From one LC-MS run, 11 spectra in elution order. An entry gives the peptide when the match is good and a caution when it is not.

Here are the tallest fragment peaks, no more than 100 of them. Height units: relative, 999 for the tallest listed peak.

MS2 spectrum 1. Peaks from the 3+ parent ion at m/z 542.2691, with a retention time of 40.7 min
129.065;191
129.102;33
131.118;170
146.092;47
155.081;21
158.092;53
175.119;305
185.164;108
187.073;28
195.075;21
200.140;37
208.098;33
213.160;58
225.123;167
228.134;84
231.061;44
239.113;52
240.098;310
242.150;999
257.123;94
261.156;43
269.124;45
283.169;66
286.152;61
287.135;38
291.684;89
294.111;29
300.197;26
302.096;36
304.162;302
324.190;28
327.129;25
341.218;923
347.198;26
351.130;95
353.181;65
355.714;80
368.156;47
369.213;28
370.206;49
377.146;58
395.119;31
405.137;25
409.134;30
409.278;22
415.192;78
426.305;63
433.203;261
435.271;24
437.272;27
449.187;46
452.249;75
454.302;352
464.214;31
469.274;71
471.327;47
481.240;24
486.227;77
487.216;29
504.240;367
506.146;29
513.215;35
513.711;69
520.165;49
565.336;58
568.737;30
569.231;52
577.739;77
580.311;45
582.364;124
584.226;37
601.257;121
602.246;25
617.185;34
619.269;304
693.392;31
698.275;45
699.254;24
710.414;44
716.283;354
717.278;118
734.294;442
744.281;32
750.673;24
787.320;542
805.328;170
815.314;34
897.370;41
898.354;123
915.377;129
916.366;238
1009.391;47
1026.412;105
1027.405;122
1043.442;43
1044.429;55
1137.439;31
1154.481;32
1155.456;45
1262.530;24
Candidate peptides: unassigned
Precursor neutral mass: 1623.785 Da

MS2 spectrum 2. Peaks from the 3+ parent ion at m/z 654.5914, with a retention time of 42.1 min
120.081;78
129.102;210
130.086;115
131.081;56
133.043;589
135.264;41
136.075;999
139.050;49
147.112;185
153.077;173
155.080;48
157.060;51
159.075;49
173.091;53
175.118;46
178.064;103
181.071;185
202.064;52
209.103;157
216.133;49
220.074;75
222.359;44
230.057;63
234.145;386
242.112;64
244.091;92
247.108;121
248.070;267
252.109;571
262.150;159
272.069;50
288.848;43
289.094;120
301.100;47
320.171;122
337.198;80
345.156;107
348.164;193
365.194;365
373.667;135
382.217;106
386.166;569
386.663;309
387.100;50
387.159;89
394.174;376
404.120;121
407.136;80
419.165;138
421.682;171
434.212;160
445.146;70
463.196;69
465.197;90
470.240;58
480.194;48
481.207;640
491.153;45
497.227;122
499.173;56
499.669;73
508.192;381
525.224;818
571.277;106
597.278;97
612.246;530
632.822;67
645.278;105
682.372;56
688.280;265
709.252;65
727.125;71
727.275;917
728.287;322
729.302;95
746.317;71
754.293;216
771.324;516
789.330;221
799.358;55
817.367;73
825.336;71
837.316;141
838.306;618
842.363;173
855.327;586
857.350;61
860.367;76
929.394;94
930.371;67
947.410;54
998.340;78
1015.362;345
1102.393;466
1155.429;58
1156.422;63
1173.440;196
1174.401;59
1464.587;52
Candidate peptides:
1. (carb)-HALC(cam)YTASC(cam)QDMSC(cam)SK - 75%
Precursor neutral mass: 1960.752 Da
Explained peaks:
mz,ion
129.102,y1-H2O+
130.086,y1-NH3+
131.081,int(AS-CO)
133.043,Imm-C(cam)
136.075,Imm-Y
147.112,y1+
153.077,a1+
155.080,int(TA-H2O)
159.075,int(AS)
173.091,int(TA)
181.071,b1+
216.133,y2-H2O+
220.074,int(SC(cam)-CO)
230.057,int(SC(cam)-H2O)
234.145,y2+
244.091,int(QD)
248.070,int(SC(cam))
252.109,b2+
289.094,int(C(cam)Q)
337.198,a3+
345.156,int(ALC(cam))
365.194,b3+
386.166,b6-H2O++
394.174,y3+
404.120,int(C(cam)QD)
419.165,y7-H2O++
421.682,b7-H2O++
463.196,y4-H2O+
465.197,b8-H2O++
481.207,y4+
491.153,int(SC(cam)QD)
497.227,a4+
499.173,y8-H2O++
499.669,y8-NH3++
508.192,y8++
525.224,b4+
612.246,y5+
688.280,b5+
727.275,y6+
771.324,b6-H2O+
789.330,b6+
837.316,y7-H2O+
838.306,y7-NH3+
842.363,b7-H2O+
855.327,y7+
860.367,b7+
929.394,b8-H2O+
947.410,b8+
998.340,y8-NH3+
1015.362,y8+
1102.393,y9+
1155.429,y10-H2O+
1156.422,y10-H2O+ isotope
1173.440,y10+

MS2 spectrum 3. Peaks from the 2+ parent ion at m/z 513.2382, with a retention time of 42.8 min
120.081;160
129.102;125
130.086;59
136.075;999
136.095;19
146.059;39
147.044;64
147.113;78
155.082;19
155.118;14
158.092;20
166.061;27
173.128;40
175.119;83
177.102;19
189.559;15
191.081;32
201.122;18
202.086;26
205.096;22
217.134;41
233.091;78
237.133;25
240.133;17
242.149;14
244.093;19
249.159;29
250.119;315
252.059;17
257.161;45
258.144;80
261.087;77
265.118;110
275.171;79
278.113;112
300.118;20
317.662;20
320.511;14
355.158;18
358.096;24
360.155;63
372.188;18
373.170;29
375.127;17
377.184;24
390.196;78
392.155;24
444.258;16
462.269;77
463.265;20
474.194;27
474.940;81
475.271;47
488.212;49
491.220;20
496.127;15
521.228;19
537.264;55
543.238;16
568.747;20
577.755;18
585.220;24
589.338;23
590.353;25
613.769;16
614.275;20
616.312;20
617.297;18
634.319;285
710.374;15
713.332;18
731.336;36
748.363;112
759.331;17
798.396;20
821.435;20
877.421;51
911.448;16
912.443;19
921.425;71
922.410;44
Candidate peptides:
1. NYNPFDQK - 99%
Modified residues: none | Elemental formula: C46H64N12O15 | Species: Homo sapiens | Precursor neutral mass: 1024.462 Da
Explained peaks:
mz,ion
120.081,Imm-F
129.102,y1-H2O+
130.086,y1-NH3+
136.075,Imm-Y
147.113,y1+
244.093,int(DQ)
250.119,a2+
257.161,y2-H2O+
258.144,y2-NH3+
261.087,b2-NH3+
275.171,y2+
278.113,b2+
317.662,y5++
360.155,int(PFD)
372.188,y3-H2O+
373.170,y3-NH3+
375.127,b3-NH3+
390.196,y3+
392.155,b3+
488.212,int(PFDQ)
537.264,y4+
616.312,y5-H2O+
617.297,y5-NH3+
634.319,y5+
731.336,y6-NH3+
748.363,y6+

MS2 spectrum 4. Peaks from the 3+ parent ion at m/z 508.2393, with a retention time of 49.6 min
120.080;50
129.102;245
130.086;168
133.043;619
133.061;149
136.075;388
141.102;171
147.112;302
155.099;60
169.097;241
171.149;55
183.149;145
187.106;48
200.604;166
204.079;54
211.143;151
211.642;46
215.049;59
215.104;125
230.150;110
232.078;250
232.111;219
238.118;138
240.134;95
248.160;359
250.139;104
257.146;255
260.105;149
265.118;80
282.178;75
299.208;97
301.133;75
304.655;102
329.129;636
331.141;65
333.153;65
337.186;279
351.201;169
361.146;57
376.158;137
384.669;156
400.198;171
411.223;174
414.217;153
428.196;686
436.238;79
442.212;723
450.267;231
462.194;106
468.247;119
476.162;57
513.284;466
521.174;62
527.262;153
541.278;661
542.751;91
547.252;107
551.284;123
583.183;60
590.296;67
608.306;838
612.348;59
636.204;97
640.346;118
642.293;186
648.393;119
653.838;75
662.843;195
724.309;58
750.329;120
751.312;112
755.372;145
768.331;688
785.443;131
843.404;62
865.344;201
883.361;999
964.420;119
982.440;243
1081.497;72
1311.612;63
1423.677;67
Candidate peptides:
1. LPAC(cam)VVDC(cam)GT(-h2o)GYTK - 90%
Modified residues: carbamidomethylation on C4, carbamidomethylation on C8 and dehydration on T10 | Elemental formula: C65H103N17O21S2 | Species: Homo sapiens | Precursor neutral mass: 1521.696 Da
Explained peaks:
mz,ion
129.102,y1-H2O+
130.086,y1-NH3+
133.043,Imm-C(cam)
136.075,Imm-Y
141.102,int(PA-CO)
147.112,y1+
169.097,int(PA)
183.149,a2+
187.106,int(VD-CO)
211.143,b2+
215.104,int(VD)
230.150,y2-H2O+
232.111,int(C(cam)V-CO)
248.160,y2+
260.105,int(C(cam)V)
265.118,int(YT)
282.178,b3+
304.655,y6++
329.129,int(PAC(cam))
331.141,int(AC(cam)V)
376.158,y7-NH3++
384.669,y7++
411.223,y3+
414.217,a4+
428.196,int(PAC(cam)V)
442.212,b4+
468.247,y4+
513.284,a5+
527.262,int(PAC(cam)VV)
541.278,b5+
551.284,y5+
590.296,y6-H2O+
608.306,y6+
640.346,b6+
642.293,int(PAC(cam)VVD)
750.329,y7-H2O+
751.312,y7-NH3+
755.372,b7+
768.331,y7+
865.344,y8-H2O+
883.361,y8+
964.420,y9-H2O+
982.440,y9+
1081.497,y10+

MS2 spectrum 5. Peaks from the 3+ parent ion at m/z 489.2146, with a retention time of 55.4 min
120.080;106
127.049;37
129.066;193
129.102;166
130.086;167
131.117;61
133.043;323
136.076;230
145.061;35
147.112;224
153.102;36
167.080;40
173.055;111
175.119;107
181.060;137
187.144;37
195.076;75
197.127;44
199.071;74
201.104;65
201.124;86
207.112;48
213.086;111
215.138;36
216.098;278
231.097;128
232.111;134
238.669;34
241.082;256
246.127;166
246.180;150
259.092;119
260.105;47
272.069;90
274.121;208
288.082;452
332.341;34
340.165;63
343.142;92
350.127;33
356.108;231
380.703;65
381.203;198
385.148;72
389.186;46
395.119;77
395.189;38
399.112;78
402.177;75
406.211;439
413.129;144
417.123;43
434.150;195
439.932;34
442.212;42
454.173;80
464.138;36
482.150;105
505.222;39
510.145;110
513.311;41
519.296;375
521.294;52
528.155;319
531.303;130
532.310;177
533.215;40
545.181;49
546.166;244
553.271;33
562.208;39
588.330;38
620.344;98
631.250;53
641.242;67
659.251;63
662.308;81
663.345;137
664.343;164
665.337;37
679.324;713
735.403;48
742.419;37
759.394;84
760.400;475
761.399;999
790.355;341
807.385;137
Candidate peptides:
1. EEDGDLQC(cam)LC(cam)VK - 99%
Modified residues: carbamidomethylation on C8 and carbamidomethylation on C10 | Elemental formula: C58H96N16O24S2 | Precursor neutral mass: 1464.622 Da
Explained peaks:
mz,ion
129.102,y1-H2O+
130.086,y1-NH3+
133.043,Imm-C(cam)
147.112,y1+
231.097,a2+
241.082,b2-H2O+
246.180,y2+
259.092,b2+
288.082,int(DGD)
340.165,y5++
356.108,b3-H2O+
389.186,y3-NH3+
402.177,int(LQC(cam))
406.211,y3+
413.129,b4-H2O+
417.123,int(EDGD)
434.150,int(C(cam)LC(cam))
519.296,y4+
528.155,b5-H2O+
546.166,b5+
562.208,int(QC(cam)LC(cam))
641.242,b6-H2O+
659.251,b6+
679.324,y5+
790.355,y6-NH3+
807.385,y6+

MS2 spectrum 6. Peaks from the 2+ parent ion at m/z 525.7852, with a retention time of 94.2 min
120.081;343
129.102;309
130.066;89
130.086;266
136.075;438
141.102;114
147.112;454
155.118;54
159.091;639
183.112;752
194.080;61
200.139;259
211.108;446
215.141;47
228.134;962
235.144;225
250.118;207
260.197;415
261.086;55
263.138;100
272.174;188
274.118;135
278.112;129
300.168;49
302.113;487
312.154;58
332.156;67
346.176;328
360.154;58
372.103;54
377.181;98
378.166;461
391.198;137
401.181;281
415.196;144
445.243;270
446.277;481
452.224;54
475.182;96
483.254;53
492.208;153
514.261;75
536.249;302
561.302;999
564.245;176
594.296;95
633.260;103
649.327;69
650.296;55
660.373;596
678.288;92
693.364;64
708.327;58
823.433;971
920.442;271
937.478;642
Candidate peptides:
1. LNYVDWIK - 99%
Modified residues: none | Elemental formula: C51H75N11O13 | Species: Homo sapiens | Precursor neutral mass: 1049.556 Da
Explained peaks:
mz,ion
129.102,y1-H2O+
130.086,y1-NH3+
136.075,Imm-Y
147.112,y1+
159.091,Imm-W
200.139,a2+
211.108,b2-NH3+
228.134,b2+
235.144,int(YV-CO)
250.118,int(NY-CO)
260.197,y2+
263.138,int(YV)
274.118,int(DW-CO)
278.112,int(NY)
302.113,int(DW)
377.181,int(NYV)
378.166,int(YVD)
391.198,b3+
401.181,int(VDW)
415.196,int(DWI)
446.277,y3+
492.208,int(NYVD)
561.302,y4+
564.245,int(YVDW)
660.373,y5+
823.433,y6+
920.442,y7-NH3+
937.478,y7+

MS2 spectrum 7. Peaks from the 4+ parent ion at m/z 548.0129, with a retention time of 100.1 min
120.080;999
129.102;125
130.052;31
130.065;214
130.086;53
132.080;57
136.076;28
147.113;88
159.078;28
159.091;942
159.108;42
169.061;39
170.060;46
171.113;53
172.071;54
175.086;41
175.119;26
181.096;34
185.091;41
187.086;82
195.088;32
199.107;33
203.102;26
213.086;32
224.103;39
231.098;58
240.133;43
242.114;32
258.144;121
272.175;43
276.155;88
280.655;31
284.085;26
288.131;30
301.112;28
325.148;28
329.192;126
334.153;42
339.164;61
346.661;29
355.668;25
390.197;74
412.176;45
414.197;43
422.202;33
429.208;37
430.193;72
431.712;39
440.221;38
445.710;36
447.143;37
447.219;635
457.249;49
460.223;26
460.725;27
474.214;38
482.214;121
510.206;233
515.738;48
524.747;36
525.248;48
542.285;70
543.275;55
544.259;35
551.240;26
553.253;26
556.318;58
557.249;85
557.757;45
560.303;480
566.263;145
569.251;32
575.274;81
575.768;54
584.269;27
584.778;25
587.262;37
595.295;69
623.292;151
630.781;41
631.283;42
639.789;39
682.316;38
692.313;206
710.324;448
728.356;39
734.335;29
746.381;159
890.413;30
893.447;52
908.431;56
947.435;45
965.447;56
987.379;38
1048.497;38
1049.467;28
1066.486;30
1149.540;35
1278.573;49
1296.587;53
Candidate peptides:
1. (pyro)-EGFGHLSPTGTTEFWLGNEK - 60%
Precursor neutral mass: 2188.022 Da
Explained peaks:
mz,ion
120.080,Imm-F
129.102,y1-H2O+
130.086,y1-NH3+
147.113,y1+
159.091,Imm-W
169.061,b2+
171.113,int(LG)
172.071,int(GN)
181.096,int(PT-H2O)
185.091,int(SP)
187.086,y3-NH3++
195.088,int(GH)
199.107,int(PT)
203.102,int(TT)
213.086,int(TE-H2O)
231.098,int(TE)
258.144,y2-H2O+
276.155,y2+
280.655,y5++
288.131,a3+
301.112,int(GNE)
334.153,int(FW)
346.661,b7-H2O++
355.668,b7++
390.197,y3+
414.197,int(LGNE)
429.208,y4-H2O+
430.193,y4-NH3+
445.710,b9-H2O++
447.219,y4+
482.214,a5+
510.206,b5+
524.747,b11-H2O++
525.248,b11-H2O++ isotope
543.275,y5-NH3+
560.303,y5+
575.274,b12-H2O++
584.269,b12++
587.262,int(PTGTTE)
595.295,a6+
623.292,b6+
639.789,b13-H2O++
692.313,b7-H2O+
710.324,b7+
746.381,y6+
890.413,b9-H2O+
893.447,y7+
908.431,b9+
947.435,b10-H2O+
965.447,b10+
1066.486,b11+
1149.540,b12-H2O+
1278.573,b13-H2O+
1296.587,b13+

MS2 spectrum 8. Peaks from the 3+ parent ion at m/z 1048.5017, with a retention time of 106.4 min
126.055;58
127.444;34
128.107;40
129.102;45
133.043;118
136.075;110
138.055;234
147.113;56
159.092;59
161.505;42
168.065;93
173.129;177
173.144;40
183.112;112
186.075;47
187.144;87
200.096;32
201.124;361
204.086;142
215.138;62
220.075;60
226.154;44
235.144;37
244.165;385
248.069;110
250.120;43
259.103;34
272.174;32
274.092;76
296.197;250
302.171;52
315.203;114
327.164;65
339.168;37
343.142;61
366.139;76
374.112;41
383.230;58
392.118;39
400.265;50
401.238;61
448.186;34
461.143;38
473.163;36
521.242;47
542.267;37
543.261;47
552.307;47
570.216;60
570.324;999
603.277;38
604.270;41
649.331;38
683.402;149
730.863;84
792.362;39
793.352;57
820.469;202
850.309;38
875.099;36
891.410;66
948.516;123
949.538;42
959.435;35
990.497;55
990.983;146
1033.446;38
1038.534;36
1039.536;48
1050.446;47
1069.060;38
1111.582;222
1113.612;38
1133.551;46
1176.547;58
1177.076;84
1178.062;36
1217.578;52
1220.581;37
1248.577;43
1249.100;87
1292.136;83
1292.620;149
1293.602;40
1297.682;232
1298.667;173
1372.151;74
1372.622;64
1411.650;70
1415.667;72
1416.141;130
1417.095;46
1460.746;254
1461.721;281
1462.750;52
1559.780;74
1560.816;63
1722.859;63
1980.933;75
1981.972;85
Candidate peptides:
1. VTISC(cam)SGSS(fo)SNIGNNYVSWYQQLPGTAPK - 10%
2. VTISC(cam)SGSSS(fo)NIGNNYVSWYQQLPGTAPK - 10%
3. VTISC(cam)SGSSSNIGNNYVS(fo)WYQQLPGTAPK - 10%
Precursor neutral mass: 3142.483 Da
Explained peaks under the best match:
mz,ion
129.102,y1-H2O+
133.043,Imm-C(cam)
136.075,Imm-Y
147.113,y1+
159.092,Imm-W
173.129,a2+
183.112,b2-H2O+
201.124,b2+
226.154,y2-H2O+
244.165,y2+
296.197,b3-H2O+
302.171,int(TIS)
315.203,y3+
327.164,int(PGTA)
383.230,b4-H2O+
401.238,b4+
448.186,int(ISC(cam)S)
543.261,b5-H2O+
552.307,y6-H2O+
570.324,y6+
683.402,y7+
792.362,b8+
1176.547,y21++
1248.577,y23++
1372.151,y25++
1415.667,y26++

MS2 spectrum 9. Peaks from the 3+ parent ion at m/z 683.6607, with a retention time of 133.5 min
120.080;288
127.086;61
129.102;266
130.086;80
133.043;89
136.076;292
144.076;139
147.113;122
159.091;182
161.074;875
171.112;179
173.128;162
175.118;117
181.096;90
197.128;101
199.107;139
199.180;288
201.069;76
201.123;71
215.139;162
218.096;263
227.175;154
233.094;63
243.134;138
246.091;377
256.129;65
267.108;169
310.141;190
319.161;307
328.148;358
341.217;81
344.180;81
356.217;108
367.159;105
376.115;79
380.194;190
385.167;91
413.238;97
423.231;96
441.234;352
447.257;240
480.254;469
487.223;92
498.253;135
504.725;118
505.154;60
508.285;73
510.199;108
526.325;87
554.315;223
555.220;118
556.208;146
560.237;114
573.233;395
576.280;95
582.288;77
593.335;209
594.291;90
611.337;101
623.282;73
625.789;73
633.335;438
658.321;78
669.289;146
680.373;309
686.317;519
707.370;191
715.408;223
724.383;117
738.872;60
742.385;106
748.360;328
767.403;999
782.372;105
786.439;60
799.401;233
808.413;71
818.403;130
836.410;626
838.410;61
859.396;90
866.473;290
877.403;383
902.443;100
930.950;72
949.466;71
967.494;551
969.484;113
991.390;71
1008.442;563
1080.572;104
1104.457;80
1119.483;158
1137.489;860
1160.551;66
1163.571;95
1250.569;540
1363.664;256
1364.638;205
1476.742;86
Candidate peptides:
1. M(cam)GPTELLIEMEDWKGDK - 50%
2. (cam)-MGPTELLIEMEDWKGDK - 35%
Species: Homo sapiens | Precursor neutral mass: 2047.960 Da
Explained peaks under the best match:
mz,ion
129.102,y1-H2O+
130.086,y1-NH3+
147.113,y1+
159.091,Imm-W
161.074,a1+
171.112,int(PT-CO)
181.096,int(PT-H2O)
199.107,int(PT)
199.180,int(LL-CO)
215.139,int(EL-CO)
218.096,a2+
227.175,int(LL)
243.134,int(EL)
246.091,b2+
256.129,int(GPT)
310.141,int(PTE-H2O)
319.161,y3+
328.148,int(PTE)
344.180,int(TEL)
356.217,int(ELL)
376.115,int(MED)
441.234,int(PTEL)
447.257,y4+
504.725,y8++
554.315,int(PTELL)
555.220,b5-H2O+
560.237,y9-H2O++
573.233,b5+
625.789,y10++
633.335,y5+
658.321,a6+
686.317,b6+
738.872,y12++
748.360,y6+
799.401,b7+
859.396,y7-H2O+
877.403,y7+
902.443,y15++
930.950,y16++
1008.442,y8+
1119.483,y9-H2O+
1137.489,y9+
1250.569,y10+
1363.664,y11+
1476.742,y12+

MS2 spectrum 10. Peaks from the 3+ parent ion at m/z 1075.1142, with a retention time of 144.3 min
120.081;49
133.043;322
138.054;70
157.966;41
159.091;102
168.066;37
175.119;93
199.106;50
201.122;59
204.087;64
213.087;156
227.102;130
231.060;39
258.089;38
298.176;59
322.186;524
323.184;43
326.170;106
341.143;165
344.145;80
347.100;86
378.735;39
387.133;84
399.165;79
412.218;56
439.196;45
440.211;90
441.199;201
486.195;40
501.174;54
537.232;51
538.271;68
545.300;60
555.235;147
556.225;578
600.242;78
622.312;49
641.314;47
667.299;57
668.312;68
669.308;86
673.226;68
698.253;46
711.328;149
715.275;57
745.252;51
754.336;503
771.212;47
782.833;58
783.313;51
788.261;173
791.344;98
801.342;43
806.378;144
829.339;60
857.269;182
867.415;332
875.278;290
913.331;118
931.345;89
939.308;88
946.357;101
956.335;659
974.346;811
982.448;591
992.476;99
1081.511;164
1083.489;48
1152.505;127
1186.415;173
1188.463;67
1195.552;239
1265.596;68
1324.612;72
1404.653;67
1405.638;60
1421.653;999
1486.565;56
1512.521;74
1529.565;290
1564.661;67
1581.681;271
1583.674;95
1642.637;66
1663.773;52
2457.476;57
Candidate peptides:
1. (carb)-DDFDHDSVPDIDDIC(cam)PENVDISETDFR - 60%
Precursor neutral mass: 3222.321 Da
Explained peaks:
mz,ion
120.081,Imm-F
133.043,Imm-C(cam)
175.119,y1+
199.106,int(PE-CO)
201.122,int(IS)
213.087,int(PD)
227.102,int(PE)
231.060,int(DD)
258.089,int(C(cam)P)
322.186,y2+
326.170,int(PDI)
341.143,int(PEN)
344.145,int(DID)
387.133,int(C(cam)PE)
439.196,int(HDSV)
440.211,int(PENV)
441.199,int(PDID)
501.174,int(C(cam)PEN)
556.225,int(PDIDD)
667.299,y5+
669.308,int(PDIDDI)
673.226,b5+
711.328,y12++
754.336,y6+
782.833,y13-NH3++
791.344,y13++
857.269,b7-H2O+
867.415,y7+
875.278,b7+
946.357,a8+
956.335,b8-H2O+
974.346,b8+
982.448,y8+
1081.511,y9+
1186.415,b10+
1195.552,y10+
1324.612,y11+
1421.653,y12+
1529.565,b13+
1564.661,y13-NH3+
1581.681,y13+
1642.637,b14+

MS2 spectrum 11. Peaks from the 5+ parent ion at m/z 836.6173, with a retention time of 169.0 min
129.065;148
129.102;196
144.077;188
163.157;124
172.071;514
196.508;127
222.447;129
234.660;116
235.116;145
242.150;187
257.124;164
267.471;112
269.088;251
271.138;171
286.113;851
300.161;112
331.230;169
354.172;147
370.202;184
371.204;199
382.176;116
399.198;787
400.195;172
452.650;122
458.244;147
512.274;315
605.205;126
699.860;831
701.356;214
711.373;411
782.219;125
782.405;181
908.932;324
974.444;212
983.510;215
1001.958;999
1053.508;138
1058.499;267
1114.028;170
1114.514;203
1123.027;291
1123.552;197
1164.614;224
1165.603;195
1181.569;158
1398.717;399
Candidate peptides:
1. (carb)-QNLLQAAGNVGQASGELLQQIGESDTDPHFQDALMQLAK - 40%
Precursor neutral mass: 4178.050 Da
Explained peaks:
mz,ion
129.065,int(AG)
129.102,y1-H2O+
144.077,a1+
172.071,b1+
235.116,int(PH)
242.150,int(LQ)
257.124,int(QQ)
269.088,b2-NH3+
271.138,int(QAA)
286.113,b2+
331.230,y3+
371.204,a3+
382.176,b3-NH3+
399.198,b3+
512.274,b4+
699.860,y12++
711.373,b6+
782.405,b7+
908.932,y16++
1001.958,y18++
1058.499,y19++
1114.028,y20-NH3++
1164.614,y10+
1398.717,y12+

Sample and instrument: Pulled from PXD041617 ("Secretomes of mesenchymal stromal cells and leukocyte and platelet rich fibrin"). This sample is of Homo sapiens origin. Conditions of this sample: material: L-PRF conditioned medium; extract: conditioned medium, 3 kDa ultrafiltration. The peptides come from proteins digested with trypsin. These are HCD spectra acquired on LTQ Orbitrap Elite.